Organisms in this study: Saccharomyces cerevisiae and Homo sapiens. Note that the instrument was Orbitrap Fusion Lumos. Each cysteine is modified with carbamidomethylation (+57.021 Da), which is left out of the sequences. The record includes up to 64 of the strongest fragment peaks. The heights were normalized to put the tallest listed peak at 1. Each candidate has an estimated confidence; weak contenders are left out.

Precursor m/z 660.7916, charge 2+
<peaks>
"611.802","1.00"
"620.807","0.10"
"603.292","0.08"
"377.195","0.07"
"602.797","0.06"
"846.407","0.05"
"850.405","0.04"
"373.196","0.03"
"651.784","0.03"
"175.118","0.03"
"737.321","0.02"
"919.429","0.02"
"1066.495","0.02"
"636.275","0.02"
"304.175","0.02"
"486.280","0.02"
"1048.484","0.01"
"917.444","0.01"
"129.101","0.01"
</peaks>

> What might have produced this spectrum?
RFS[+79.9663]ITGSDAMR (near certain, 99%)

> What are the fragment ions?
[(175.118, "y_1"), (304.175, "b_2"), (373.196, "b_3-H3PO4"), (377.195, "y_3"), (486.280, "b_4-H3PO4"), (611.802, "p-H3PO4++"), (636.275, "y_6"), (651.784, "p-H2O++"), (737.321, "y_7"), (846.407, "b_8-H3PO4"), (850.405, "y_8"), (917.444, "b_9-H3PO4"), (919.429, "y_9-H3PO4"), (1048.484, "b_10-H3PO4"), (1066.495, "y_10-H3PO4")]

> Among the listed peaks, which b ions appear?
b2.

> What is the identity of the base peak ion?
m/z 611.802 is labelled p-H3PO4++, which refers to the whole peptide after loss of phosphoric acid.

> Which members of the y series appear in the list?
y1, y3, y6, y7 and y8.

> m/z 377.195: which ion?
The peak at m/z 377.195 belongs to y_3, i.e. the last 3 residues (AMR), charge 1+.